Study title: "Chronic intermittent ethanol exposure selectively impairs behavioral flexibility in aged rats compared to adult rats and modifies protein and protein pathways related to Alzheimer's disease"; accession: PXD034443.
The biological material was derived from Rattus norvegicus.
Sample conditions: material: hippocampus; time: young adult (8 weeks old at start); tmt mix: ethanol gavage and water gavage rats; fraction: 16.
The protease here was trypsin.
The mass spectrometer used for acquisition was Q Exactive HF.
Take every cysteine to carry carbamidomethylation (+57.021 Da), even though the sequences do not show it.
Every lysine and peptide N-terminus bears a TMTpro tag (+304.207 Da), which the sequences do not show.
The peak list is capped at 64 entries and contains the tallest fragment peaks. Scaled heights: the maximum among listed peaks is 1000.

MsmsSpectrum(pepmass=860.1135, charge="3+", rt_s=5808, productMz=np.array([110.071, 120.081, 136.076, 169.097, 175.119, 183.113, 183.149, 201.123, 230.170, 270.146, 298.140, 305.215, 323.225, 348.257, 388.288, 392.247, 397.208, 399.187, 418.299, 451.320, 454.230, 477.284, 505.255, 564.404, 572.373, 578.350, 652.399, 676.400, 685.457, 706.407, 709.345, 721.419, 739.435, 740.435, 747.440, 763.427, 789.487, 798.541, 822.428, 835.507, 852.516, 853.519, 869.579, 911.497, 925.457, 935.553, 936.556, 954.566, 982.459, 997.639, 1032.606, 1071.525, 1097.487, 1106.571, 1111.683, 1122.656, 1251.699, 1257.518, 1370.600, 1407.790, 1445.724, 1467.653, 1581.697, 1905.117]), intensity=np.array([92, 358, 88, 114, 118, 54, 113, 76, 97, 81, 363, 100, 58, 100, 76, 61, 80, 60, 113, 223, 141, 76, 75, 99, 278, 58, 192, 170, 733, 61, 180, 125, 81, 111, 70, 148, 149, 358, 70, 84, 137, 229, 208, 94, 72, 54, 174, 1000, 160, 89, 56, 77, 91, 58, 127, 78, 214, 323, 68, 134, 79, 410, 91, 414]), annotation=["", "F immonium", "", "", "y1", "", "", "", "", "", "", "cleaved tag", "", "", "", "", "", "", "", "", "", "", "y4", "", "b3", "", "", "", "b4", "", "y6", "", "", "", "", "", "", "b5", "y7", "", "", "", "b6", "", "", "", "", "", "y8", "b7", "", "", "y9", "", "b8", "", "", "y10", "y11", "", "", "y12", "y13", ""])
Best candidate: GPILLAQNPICDCLGFGICR
Probability: 0.99
PTMs: only the fixed ones
Theoretical neutral mass: 2577.3190 Da
Precursor error: -0.1 ppm
Explained intensity: 38%
Backbone bonds with an ion: 14 of 19
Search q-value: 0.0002
Organism: Rattus norvegicus
Residues whose order the peaks leave open: G1-I3, G15-F16, G17-C19